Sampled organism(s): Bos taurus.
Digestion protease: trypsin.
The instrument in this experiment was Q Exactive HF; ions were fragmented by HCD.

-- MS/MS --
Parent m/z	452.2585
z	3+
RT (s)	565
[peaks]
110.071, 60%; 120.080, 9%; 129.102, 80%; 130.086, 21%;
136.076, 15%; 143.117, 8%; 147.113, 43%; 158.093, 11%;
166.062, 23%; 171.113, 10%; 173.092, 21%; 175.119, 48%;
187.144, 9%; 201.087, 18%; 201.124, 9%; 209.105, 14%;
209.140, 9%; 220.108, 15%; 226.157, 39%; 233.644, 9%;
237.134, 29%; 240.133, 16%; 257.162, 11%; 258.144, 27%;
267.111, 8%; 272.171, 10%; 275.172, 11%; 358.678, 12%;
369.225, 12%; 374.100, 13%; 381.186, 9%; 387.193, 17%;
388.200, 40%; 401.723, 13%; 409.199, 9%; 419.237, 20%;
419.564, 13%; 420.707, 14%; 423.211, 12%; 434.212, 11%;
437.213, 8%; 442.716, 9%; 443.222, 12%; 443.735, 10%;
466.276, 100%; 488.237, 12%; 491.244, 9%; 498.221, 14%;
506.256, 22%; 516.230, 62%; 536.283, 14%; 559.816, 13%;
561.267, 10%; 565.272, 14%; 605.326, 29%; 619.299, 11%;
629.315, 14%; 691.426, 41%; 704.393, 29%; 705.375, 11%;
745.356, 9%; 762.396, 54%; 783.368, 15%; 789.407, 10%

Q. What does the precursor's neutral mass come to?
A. In daltons, 1353.754, from (m/z − 1.00728) × 3.

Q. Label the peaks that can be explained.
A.
| m/z | ion |
|---|---|
| 175.119 | y_1 |
| 272.171 | y_2 |
| 369.225 | y_3 |
| 466.276 | y_4 |
| 233.644 | y_4^2 |
| 691.426 | y_6 |
| 559.816 | y_10^2 |
| 419.237 | y_11^3 |
| 237.134 | b_2 |
| 536.283 | b_5 |
| 158.093 | y_1-17 |
| 209.140 | a_2 |
| 437.213 | int HEGI |
| 110.071 | immonium H |

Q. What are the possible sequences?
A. {"VHEGIQPKPPPR": 0.99}